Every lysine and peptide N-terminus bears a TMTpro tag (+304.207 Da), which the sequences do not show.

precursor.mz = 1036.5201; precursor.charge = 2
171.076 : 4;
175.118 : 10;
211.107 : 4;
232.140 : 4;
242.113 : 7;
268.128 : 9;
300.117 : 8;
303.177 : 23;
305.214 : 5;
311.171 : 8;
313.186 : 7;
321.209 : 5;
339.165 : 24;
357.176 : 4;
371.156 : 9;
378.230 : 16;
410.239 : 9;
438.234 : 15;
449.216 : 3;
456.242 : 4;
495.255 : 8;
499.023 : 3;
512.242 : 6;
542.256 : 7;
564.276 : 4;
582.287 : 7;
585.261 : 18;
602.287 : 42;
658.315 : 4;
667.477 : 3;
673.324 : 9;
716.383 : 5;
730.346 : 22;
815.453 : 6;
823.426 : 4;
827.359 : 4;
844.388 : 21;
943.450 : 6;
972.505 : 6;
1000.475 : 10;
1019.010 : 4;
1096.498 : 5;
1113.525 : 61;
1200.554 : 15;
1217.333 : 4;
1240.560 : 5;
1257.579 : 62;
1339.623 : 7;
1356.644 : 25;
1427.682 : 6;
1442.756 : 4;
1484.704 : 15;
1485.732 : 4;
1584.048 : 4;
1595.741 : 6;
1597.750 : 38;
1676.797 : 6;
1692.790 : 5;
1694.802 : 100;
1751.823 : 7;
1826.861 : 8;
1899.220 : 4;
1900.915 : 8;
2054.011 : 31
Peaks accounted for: nothing assigned
Top candidate: unknown

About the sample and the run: Taxonomy: Mus musculus. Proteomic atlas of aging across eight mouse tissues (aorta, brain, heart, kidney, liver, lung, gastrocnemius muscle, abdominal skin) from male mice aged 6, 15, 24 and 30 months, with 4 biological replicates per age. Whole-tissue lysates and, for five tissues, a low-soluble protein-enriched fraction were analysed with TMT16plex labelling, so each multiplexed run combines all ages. Conditions of this sample: strain: C57BL/6J; genotype: wild type; mixed in run: ages 6, 15, 24 and 30 months. The sample was digested using trypsin. MS/MS acquired on Orbitrap Fusion Lumos.